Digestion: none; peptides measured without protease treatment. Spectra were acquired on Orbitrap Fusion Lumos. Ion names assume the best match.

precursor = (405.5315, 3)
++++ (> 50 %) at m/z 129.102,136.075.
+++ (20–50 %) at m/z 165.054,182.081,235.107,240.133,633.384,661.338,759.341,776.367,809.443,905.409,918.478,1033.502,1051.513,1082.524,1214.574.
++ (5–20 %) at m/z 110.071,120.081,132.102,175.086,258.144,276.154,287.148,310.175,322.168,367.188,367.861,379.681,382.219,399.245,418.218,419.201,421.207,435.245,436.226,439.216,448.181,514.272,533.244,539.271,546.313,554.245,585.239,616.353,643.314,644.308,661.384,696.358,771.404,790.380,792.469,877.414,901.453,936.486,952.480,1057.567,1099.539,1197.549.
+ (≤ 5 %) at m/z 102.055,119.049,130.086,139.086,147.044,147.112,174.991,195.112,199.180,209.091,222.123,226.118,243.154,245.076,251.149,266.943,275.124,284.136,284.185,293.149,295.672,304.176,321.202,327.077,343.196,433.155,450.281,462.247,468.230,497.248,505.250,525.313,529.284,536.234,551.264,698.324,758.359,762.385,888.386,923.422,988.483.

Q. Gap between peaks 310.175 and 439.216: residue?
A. Peak-to-peak difference 129.041; matches glutamate (E), residue mass 129.043.

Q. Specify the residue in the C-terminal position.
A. Tyrosine, Y.

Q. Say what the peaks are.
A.
182.08,y1 +Y
310.18,y2 +K
439.22,y3 +E
554.25,y4 +D
952.48,y7 +RNK
1099.54,y8 +F
367.19,y8^3
419.20,b3 +DFR
533.24,b4 +N
661.34,b5 +K
776.37,b6 +D
905.41,b7 +E
1033.50,b8 +K
293.15,y2-NH3
421.21,y3-H2O
536.23,y4-H2O
468.23,y7-NH3^2
1082.52,y8-NH3
644.31,b5-NH3
322.17,b5-H2O^2
758.36,b6-H2O
759.34,b6-NH3
379.68,b6-H2O^2
888.39,b7-NH3
235.11,a2
505.25,a4
877.41,a7
1214.57,precursor
240.13,int EK-H2O
245.08,int DE
258.14,int EK
304.18,int FR
399.25,int RNK
418.22,int FRN
514.27,int RNKD
546.31,int FRNK
102.06,imm. E
120.08,imm. F
136.08,imm. Y

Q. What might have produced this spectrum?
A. DFRNKDEKY - 99%